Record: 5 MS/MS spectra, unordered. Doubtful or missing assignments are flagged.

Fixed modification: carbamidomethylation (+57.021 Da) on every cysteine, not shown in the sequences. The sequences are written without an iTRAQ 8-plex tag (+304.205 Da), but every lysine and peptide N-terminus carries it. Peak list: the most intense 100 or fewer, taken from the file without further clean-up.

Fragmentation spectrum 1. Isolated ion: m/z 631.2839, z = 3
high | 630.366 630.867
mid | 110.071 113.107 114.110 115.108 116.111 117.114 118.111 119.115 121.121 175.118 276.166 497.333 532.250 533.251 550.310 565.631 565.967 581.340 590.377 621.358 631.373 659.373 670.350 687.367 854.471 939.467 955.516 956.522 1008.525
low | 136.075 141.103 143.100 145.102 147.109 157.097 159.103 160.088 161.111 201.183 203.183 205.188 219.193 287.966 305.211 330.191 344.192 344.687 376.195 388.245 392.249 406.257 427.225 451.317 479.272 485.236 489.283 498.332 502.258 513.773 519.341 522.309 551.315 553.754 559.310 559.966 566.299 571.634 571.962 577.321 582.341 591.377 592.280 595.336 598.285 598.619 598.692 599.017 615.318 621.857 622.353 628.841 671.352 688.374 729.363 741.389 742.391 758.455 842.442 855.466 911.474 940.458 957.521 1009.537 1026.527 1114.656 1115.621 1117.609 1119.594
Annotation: 175.118 = y1; 160.088 = y3²⁺; 376.195 = y4; 489.283 = y5; 392.249 = b1; 479.272 = b2; 550.310 = b3; 687.367 = b4; 344.192 = b4²⁺; 615.318 = y7-H3PO4; 729.363 = y8-H3PO4; 842.442 = y9-H3PO4; 553.754 = y11-H3PO4²⁺; 427.225 = b6-H3PO4²⁺; 522.309 = a3; 659.373 = a4; 598.285 = precursor-H3PO4³⁺; 110.071 = H immonium; 305.211 = tag ion; 113.107 = tag reporter; 114.110 = tag reporter; 115.108 = tag reporter; 116.111 = tag reporter; 117.114 = tag reporter; 118.111 = tag reporter; 119.115 = tag reporter; 121.121 = tag reporter; 551.315 = b3 M+1; 598.619 = precursor-H3PO4³⁺ M+1; 688.374 = b4 M+1
Sequence: SSAHPS[+79.9663]LNGS[+79.9663]LGGSR via the M+1 peak (0.98)
Measured neutral mass: 1890.830 Da (M+1 peak)

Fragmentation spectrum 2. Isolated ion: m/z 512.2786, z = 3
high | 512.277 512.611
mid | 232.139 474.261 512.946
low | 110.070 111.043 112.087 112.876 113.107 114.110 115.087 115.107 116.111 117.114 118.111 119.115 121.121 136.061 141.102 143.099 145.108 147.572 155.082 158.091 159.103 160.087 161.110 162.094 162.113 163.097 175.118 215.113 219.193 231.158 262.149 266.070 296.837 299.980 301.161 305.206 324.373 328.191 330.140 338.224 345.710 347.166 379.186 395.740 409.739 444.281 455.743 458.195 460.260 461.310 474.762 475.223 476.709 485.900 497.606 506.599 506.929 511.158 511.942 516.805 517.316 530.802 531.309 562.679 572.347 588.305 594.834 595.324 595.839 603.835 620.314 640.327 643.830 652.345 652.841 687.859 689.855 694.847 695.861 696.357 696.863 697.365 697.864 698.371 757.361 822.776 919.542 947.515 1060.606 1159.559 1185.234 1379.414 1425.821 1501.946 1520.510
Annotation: 175.118 = y1; 232.139 = y2; 347.166 = y3; 475.223 = y4; 588.305 = y5; 461.310 = b1; 231.158 = b1²⁺; 345.710 = b3²⁺; 409.739 = b4²⁺; 947.515 = b5; 474.261 = b5²⁺; 1060.606 = b6; 530.802 = b6²⁺; 594.834 = b7²⁺; 652.345 = b8²⁺; 158.091 = y1-NH3; 215.113 = y2-NH3; 330.140 = y3-NH3; 458.195 = y4-NH3; 572.347 = b2-NH3; 643.830 = b8-NH3²⁺; 506.599 = precursor-NH3³⁺; 512.277 = precursor³⁺; 112.087 = R-NH3 immonium; 113.107 = tag reporter; 114.110 = tag reporter; 115.107 = tag reporter; 116.111 = tag reporter; 117.114 = tag reporter; 118.111 = tag reporter; 119.115 = tag reporter; 121.121 = tag reporter; 474.762 = b5²⁺ M+1; 506.929 = precursor-NH3³⁺ M+1; 512.611 = precursor³⁺ M+1; 512.946 = precursor³⁺ M+2; 652.841 = b8²⁺ M+1
Sequence: RQTQELQN[+0.9840]GR (0.99)
Precursor mass error: -1.7 ppm
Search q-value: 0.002
Measured neutral mass: 1533.814 Da

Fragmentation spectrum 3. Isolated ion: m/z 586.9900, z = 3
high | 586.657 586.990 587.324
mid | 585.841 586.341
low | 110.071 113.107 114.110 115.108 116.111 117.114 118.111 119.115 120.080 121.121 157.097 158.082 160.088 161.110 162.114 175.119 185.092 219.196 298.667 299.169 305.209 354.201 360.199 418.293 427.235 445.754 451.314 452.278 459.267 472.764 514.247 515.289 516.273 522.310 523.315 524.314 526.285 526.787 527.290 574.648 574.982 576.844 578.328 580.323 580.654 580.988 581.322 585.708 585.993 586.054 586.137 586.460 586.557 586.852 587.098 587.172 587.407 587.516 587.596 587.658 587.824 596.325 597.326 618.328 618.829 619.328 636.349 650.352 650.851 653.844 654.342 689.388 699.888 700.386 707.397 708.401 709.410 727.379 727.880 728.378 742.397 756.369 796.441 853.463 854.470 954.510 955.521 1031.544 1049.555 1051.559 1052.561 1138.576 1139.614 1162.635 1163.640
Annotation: 175.119 = y1; 360.199 = y4; 459.267 = y5; 596.325 = y6; 298.667 = y6²⁺; 796.441 = y8; 853.463 = y9; 427.235 = y9²⁺; 954.510 = y10; 1051.559 = y11; 526.285 = y11²⁺; 618.328 = y13²⁺; 653.844 = y14²⁺; 452.278 = b1; 523.315 = b2; 707.397 = b4; 1049.555 = b8; 1162.635 = b9; 650.352 = b10²⁺; 699.888 = b11²⁺; 689.388 = b4-H2O; 1031.544 = b8-H2O; 580.654 = precursor-H2O³⁺; 586.657 = precursor³⁺; 157.097 = internal VG; 185.092 = internal PS; 110.071 = H immonium; 113.107 = tag reporter; 114.110 = tag reporter; 115.108 = tag reporter; 116.111 = tag reporter; 117.114 = tag reporter; 118.111 = tag reporter; 119.115 = tag reporter; 121.121 = tag reporter; 299.169 = y6²⁺ M+1; 524.314 = b2 M+1; 526.787 = y11²⁺ M+1; 527.290 = y11²⁺ M+2; 580.988 = precursor-H2O³⁺ M+1; 581.322 = precursor-H2O³⁺ M+2; 586.990 = precursor³⁺ M+1; 587.324 = precursor³⁺ M+2; 597.326 = y6 M+1; 618.829 = y13²⁺ M+1; 619.328 = y13²⁺ M+2; 650.851 = b10²⁺ M+1; 654.342 = y14²⁺ M+1; 700.386 = b11²⁺ M+1; 708.401 = b4 M+1; 854.470 = y9 M+1; 955.521 = y10 M+1; 1052.561 = y11 M+1; 1163.640 = b9 M+1
Sequence: FAPSPTGSLHVGGAR via the M+1 peak (0.99)
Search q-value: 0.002
Measured neutral mass: 1757.948 Da (M+1 peak)

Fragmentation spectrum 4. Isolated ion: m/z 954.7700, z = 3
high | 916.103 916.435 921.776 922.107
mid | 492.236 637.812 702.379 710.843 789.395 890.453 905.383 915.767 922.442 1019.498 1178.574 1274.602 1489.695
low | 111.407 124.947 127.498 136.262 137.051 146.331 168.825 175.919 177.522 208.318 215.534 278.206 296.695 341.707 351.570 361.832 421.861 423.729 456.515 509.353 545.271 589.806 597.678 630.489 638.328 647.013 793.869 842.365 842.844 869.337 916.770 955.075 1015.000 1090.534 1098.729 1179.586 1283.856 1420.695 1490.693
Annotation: 492.236 = y4; 702.379 = y6; 789.395 = y7; 890.453 = y8; 1019.498 = y9; 1090.534 = y10; 1274.602 = y12; 637.812 = y12²⁺; 842.365 = y16²⁺; 1178.574 = b9; 1420.695 = b12; 1489.695 = b13-H3PO4; 921.776 = precursor-H3PO4³⁺; 922.107 = precursor-H3PO4³⁺ M+1; 922.442 = precursor-H3PO4³⁺ M+2; 1179.586 = b9 M+1; 1490.693 = b13-H3PO4 M+1
Sequence: EADETGSLAGNAS[+79.9663]PSAETSPITSER via the M+1 peak (0.55); else EADET[+79.9663]GSLAGNASPSAETSPITSER via the M+1 peak (0.20); else EADETGS[+79.9663]LAGNASPSAETSPITSER via the M+1 peak (0.10)
Measured neutral mass: 2861.288 Da (M+1 peak)

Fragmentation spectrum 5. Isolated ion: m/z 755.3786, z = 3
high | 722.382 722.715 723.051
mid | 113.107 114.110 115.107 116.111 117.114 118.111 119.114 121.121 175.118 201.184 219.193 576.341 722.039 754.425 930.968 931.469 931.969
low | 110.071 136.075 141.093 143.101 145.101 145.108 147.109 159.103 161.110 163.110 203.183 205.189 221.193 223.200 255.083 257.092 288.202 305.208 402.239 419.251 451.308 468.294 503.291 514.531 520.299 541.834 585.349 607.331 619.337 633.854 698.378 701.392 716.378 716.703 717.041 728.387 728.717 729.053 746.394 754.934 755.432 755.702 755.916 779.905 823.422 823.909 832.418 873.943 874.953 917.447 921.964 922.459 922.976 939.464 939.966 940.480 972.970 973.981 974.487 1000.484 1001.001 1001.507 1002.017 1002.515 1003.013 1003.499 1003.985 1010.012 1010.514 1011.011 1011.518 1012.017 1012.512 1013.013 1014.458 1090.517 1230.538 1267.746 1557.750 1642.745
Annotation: 175.118 = y1; 288.202 = y2; 402.239 = y3; 503.291 = y4; 468.294 = y5²⁺; 541.834 = y6²⁺; 419.251 = b1; 520.299 = b2; 607.331 = b3; 930.968 = b10²⁺; 576.341 = y7-H3PO4²⁺; 633.854 = y8-H3PO4²⁺; 136.075 = Y immonium; 305.208 = tag ion; 113.107 = tag reporter; 114.110 = tag reporter; 115.107 = tag reporter; 116.111 = tag reporter; 117.114 = tag reporter; 118.111 = tag reporter; 119.114 = tag reporter; 121.121 = tag reporter; 931.469 = b10²⁺ M+1; 931.969 = b10²⁺ M+2
Sequence: NTSYQDS[+79.9663]FKTNLR via the M+2 peak (0.85); else NTSY[+79.9663]QDSFKTNLR via the M+2 peak (0.10)
Measured neutral mass: 2263.114 Da (M+2 peak)

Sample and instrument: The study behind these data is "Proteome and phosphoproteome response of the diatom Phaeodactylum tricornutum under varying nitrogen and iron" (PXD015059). Organism(s): Phaeodactylum tricornutum. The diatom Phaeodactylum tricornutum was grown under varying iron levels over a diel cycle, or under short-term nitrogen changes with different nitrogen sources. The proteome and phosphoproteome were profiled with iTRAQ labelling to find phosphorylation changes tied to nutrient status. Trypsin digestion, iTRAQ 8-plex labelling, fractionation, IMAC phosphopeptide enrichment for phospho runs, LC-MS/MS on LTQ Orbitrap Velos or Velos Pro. The digesting enzyme was trypsin. Acquisition instrument: LTQ Orbitrap Velos.